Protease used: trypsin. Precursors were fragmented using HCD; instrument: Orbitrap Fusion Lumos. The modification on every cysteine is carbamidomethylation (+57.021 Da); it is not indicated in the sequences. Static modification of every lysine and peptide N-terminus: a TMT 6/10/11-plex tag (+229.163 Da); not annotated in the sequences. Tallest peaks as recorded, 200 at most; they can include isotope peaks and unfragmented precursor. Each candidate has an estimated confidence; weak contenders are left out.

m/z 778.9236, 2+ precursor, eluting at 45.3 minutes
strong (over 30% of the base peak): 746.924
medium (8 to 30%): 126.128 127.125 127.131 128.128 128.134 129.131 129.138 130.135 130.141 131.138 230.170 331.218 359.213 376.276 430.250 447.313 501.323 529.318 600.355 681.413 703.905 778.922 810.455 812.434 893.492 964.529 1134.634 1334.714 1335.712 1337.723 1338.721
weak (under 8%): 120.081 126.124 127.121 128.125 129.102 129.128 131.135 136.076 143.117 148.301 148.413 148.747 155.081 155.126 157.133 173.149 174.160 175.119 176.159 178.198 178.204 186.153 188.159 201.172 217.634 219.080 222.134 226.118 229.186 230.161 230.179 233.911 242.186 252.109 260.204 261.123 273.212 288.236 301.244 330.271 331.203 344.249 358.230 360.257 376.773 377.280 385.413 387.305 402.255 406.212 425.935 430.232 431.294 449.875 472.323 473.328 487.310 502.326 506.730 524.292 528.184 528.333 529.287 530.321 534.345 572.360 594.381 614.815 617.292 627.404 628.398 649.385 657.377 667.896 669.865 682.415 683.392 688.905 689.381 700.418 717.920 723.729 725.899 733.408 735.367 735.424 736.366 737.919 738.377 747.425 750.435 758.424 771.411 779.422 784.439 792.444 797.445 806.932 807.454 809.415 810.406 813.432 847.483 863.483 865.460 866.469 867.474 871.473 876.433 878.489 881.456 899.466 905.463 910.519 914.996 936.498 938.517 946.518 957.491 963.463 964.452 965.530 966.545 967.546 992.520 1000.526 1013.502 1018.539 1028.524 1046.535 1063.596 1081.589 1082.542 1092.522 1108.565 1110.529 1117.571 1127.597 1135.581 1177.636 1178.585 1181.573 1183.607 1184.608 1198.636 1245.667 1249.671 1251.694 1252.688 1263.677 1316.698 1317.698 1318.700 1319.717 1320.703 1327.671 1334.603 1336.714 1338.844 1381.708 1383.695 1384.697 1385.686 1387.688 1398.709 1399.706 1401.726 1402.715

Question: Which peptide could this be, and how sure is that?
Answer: EAVAM(+15.99)ESFAK
Confidence: 99%
Also possible: none close

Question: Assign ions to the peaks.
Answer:
immonium F 120.081
reporter ion 126.124
reporter ion 126.128
reporter ion 127.121
reporter ion 127.125
reporter ion 127.131
reporter ion 128.125
reporter ion 128.128
reporter ion 128.134
reporter ion 129.128
reporter ion 129.131
reporter ion 129.138
reporter ion 130.135
reporter ion 130.141
reporter ion 131.135
reporter ion 131.138
whole tag 230.170
a1 331.218
b1 359.213
y1 376.276
y1 iso1 377.280
a2 402.255
b2 430.250
y2 447.313
a3 501.323
a3 iso1 502.326
b3 529.318
b3 iso1 530.321
a4 572.360
y3 594.381
b4 600.355
y4 681.413
y4 iso1 682.415
b5-CH4SO 683.392
prec-CH4SO++ 746.924
prec-CH4SO++ iso1 747.425
prec++ 778.922
prec++ iso1 779.422
y5-H2O 792.444
y5 810.455
b6-CH4SO 812.434
b6-CH4SO iso1 813.432
b6 876.433
y6-CH4SO 893.492
b7-CH4SO 899.466
y6 957.491
b7 963.463
y7-CH4SO 964.529
y7-CH4SO iso1 965.530
y7 1028.524
b8-CH4SO 1046.535
y8-CH4SO 1063.596
a8 1082.542
b8-H2O 1092.522
b8 1110.529
b9-CH4SO 1117.571
y8 1127.597
y9-CH4SO 1134.634
b9 1181.573
y9 1198.636

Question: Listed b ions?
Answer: b1, b2, b3, b4, b6, b7, b8 and b9.

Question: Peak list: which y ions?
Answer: y1, y2, y3, y4, y5, y6, y7, y8 and y9.

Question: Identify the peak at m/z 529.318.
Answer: For m/z 529.318, the assignment is b3: the first 3 residues (EAV), charge 1+.

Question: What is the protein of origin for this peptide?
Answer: T-complex protein 1 subunit beta (Cct2, P80314), residues 432 to 441.